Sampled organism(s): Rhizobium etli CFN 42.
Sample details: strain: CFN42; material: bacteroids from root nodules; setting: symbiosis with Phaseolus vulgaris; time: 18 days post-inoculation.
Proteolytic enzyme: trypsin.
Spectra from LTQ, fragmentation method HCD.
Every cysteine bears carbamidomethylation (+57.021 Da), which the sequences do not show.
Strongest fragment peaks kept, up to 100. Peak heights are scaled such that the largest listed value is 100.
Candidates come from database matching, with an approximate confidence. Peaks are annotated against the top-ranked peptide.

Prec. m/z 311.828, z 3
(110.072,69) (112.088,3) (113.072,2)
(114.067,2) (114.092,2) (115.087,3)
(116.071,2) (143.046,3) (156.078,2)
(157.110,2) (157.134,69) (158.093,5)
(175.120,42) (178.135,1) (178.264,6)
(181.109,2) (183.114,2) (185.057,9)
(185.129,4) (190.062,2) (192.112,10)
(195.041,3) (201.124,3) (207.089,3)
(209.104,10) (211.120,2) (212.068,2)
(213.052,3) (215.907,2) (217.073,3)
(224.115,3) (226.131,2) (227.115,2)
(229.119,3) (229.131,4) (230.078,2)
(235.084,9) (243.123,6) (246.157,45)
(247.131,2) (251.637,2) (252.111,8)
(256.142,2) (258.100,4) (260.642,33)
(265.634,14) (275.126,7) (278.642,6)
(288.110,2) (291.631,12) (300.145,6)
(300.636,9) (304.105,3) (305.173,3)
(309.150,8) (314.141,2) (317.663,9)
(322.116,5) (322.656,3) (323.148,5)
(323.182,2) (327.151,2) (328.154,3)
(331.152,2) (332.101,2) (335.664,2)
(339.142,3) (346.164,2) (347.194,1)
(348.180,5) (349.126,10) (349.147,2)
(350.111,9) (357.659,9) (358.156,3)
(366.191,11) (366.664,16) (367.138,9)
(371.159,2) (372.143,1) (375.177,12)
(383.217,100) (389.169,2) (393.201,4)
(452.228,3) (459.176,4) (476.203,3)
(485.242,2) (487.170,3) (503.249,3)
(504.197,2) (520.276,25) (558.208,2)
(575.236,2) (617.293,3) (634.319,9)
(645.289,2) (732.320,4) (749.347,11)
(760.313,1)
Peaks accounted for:
mz,ion
110.07,H immonium
112.09,R-NH3 immonium
157.11,y1-H2O
157.13,a2
158.09,y1-NH3
175.12,y1
181.11,int. HA-CO
185.13,b2
192.11,y3(2+)
201.12,int. ID-CO
209.10,int. HA
224.12,int. NH-CO
229.12,int. ID
229.13,y2-NH3
230.08,int. DN
246.16,y2
247.13,int. HH-CO
252.11,int. NH
260.64,y4(2+)
275.13,int. HH
309.15,y5-NH3(2+)
317.66,y5(2+)
346.16,int. HHA
366.19,y3-NH3
366.66,y6-NH3(2+)
367.14,int. DNH
375.18,y6(2+)
383.22,y3
389.17,int. NHH
503.25,y4-NH3
504.20,int. DNHH
520.28,y4
617.29,y5-NH3
634.32,y5
732.32,y6-NH3
749.35,y6
Rank 1: AIDNHHAR
Confidence: firm, 99%
Other contenders: none in contention
PTMs: none; Molecular formula: C38H60N16O12; Monoisotopic mass: 932.4577 Da; Intensity explained: 71%; Protein: Myo-inositol catabolism protein (iolE, Q2KAJ0); Organism: Rhizobium etli; Neutral mass: 932.462 Da; Stretches of unproven order: A1-I2